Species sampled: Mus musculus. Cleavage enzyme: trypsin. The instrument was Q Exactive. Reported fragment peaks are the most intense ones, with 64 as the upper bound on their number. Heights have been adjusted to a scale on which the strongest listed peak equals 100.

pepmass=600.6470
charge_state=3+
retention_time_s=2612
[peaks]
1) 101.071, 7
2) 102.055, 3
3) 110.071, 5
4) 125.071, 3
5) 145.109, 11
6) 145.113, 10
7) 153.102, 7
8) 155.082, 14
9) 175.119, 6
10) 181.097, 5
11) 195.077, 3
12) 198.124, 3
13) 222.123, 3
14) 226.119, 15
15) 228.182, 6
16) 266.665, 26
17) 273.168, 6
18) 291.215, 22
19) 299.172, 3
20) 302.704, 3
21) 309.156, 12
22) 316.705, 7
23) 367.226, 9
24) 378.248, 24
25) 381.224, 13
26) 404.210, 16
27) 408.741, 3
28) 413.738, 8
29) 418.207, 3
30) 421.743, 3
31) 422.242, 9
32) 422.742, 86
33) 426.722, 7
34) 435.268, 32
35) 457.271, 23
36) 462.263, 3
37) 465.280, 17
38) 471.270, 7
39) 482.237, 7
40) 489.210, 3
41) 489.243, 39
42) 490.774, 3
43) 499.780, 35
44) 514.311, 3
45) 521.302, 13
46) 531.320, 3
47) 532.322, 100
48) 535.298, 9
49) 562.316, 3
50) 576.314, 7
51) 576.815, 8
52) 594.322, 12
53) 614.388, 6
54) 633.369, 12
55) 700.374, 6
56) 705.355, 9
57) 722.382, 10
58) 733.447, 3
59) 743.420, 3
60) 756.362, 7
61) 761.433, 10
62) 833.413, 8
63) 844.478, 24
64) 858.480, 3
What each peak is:
291.215  y1
378.248  y2
435.268  y3
532.322  y4
266.665  y4^2+
633.369  y5
858.480  y8
316.705  b4^2+
761.433  b5
381.224  b5^2+
514.311  y4-H2O
614.388  b4-H2O
844.478  b6-H3PO4
422.742  b6-H3PO4^2+
471.270  b7-H3PO4^2+
499.780  b8-H3PO4^2+
535.298  b9-H3PO4^2+
733.447  a5
155.082  int PG
226.119  int PGA
102.055  Imm-E
145.109  cleaved tag
Matches:
- [iTRAQ4plex]-AK[iTRAQ4plex]GSET[Phospho]PGATPGSK[iTRAQ4plex] - moderate
- [iTRAQ4plex]-AK[iTRAQ4plex]GS[Phospho]ETPGATPGSK[iTRAQ4plex] - very weak
Protein: Splicing factor 3B subunit 1 (Sf3b1, Q99NB9); Location: 239-252; Species: Mus musculus